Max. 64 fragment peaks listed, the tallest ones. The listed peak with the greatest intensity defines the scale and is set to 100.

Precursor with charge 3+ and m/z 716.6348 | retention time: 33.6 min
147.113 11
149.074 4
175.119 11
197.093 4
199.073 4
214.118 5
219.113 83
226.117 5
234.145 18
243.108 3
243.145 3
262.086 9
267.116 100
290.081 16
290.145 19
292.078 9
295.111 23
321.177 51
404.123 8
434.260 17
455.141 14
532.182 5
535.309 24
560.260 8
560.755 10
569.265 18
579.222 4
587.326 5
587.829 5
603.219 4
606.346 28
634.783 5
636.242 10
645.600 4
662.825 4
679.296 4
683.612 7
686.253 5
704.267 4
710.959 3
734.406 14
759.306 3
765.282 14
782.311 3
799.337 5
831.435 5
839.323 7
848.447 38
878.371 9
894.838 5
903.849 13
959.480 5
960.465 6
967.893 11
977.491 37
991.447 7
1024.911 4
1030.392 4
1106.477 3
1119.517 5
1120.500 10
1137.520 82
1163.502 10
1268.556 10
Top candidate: VNKEC[+57.0215]C[+57.0215]H[+57.0215]GDLLEC[+57.0215]ADDR, highly likely, 90%
Modifications: carbamidomethylation on C5, carbamidomethylation on C6, carbamidomethylation on H7 and carbamidomethylation on C13 | Chemical formula: C83H134N28O33S3 | Precursor error: -0.2 ppm | Share of listed intensity explained: 18% | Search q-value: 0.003 | Measured neutral mass: 2146.883 Da | Residues the ladder does not order: C13-D15
Ions assigned:
- y1, 175.119
- y2, 290.145
- y5, 636.242
- y6, 765.282
- y7, 878.371
- y8, 991.447
- y9, 1106.477
- y10, 1163.502
- y11 2+, 679.296
- y12 2+, 759.306
- y13 2+, 839.323
- y14 2+, 903.849
- y15 2+, 967.893
- y15 3+, 645.600
- y16 2+, 1024.911
- y16 3+, 683.612
- b2, 214.118
- b9 2+, 579.222
- y14-H2O 2+, 894.838
- b2-NH3, 197.093
- parent-NH3 3+, 710.959

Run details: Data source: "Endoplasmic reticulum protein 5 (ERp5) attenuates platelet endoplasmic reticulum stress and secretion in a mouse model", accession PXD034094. Sample origin: Mus musculus. The proteins underwent trypsin digestion. Note that the data were acquired on Q Exactive HF with HCD fragmentation.